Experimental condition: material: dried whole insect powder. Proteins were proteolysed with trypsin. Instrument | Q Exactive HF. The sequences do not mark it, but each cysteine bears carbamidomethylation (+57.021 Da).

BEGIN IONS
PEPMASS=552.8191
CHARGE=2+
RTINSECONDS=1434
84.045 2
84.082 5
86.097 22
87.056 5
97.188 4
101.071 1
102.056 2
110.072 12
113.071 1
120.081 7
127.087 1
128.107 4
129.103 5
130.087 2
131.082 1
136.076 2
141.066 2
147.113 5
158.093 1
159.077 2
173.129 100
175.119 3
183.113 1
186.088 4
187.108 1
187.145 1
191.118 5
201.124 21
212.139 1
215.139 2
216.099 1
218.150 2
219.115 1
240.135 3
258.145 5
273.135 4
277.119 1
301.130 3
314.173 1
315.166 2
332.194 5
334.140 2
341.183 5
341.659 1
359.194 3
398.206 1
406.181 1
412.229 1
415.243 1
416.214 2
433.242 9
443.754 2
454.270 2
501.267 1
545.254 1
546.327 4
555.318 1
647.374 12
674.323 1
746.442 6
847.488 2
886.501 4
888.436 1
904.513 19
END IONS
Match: SIGTVTLTNAK 99%
Chemical formula: C47H85N13O17 | Calculated mass: 1103.6186 Da | Precursor mass error: +4.5 ppm | Bond coverage: 9 of 10 | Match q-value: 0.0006 | Residues whose order the peaks leave open: S1-I2
Identified fragments: immonium K-NH3 = 84.082, immonium L/I = 86.097, immonium N = 87.056, y1-H2O = 129.103, y1-NH3 = 130.087, int GT-CO = 131.082, int GT-H2O = 141.066, y1 = 147.113, int NA-CO = 158.093, int GT = 159.077, a2 = 173.129, b2-H2O = 183.113, int NA = 186.088, int TL-CO = 187.145, b2 = 201.124, int TL = 215.139, int TN = 216.099, y2 = 218.150, b3-H2O = 240.135, b3 = 258.145, y3-NH3 = 315.166, y3 = 332.194, b4-H2O = 341.183, b4 = 359.194, y8-H2O(2+) = 415.243, y4-NH3 = 416.214, y4 = 433.242, y9-H2O(2+) = 443.754, y5 = 546.327, y6 = 647.374, y7 = 746.442, y8 = 847.488, y9-H2O = 886.501, y9 = 904.513